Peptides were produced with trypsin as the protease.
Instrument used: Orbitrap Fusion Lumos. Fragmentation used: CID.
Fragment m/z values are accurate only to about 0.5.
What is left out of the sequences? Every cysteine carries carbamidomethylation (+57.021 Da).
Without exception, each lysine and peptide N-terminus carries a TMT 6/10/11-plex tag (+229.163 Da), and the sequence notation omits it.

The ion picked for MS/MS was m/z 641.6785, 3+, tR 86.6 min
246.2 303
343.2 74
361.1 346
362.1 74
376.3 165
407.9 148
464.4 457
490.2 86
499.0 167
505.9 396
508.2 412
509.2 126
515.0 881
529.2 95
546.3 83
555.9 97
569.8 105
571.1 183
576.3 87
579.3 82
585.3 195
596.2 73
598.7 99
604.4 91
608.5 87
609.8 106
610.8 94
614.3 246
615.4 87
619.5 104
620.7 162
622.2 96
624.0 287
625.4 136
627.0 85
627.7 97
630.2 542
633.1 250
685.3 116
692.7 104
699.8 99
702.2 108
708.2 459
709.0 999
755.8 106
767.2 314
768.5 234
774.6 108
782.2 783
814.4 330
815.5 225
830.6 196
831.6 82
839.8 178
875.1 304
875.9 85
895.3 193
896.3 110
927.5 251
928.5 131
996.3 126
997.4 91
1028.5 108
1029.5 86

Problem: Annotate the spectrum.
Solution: 246.2 y2, 361.1 y3, 362.1 y3 13C, 464.4 b7^2, 505.9 b8-H2O^2, 508.2 y4, 509.2 y4 13C, 515.0 b8^2, 569.8 b9-H2O^2, 579.3 b9^2, 596.2 b4-H2O, 614.3 b4, 615.4 b4 13C, 622.2 y5-NH3, 685.3 b5, 708.2 b11^2, 755.8 y13^2, 767.2 y6, 782.2 b12^2, 814.4 b6, 839.8 b13^2, 875.1 b14^2, 895.3 y7, 896.3 y7 13C, 927.5 b7, 928.5 b7 13C, 996.3 y8, 997.4 y8 13C, 1028.5 b8, 1029.5 b8 13C

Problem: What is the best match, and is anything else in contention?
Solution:
- ALTVAELTQQMFDAR [0.99]

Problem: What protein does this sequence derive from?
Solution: Tubulin beta chain (TUBB1, A0A8D0SK42), residues 283 to 297.

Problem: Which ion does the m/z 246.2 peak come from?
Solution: The peak at m/z 246.2 belongs to y2, i.e. the last 2 residues (AR), charge 1+.

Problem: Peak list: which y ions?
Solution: y2, y3, y4, y6, y7, y8 and y13.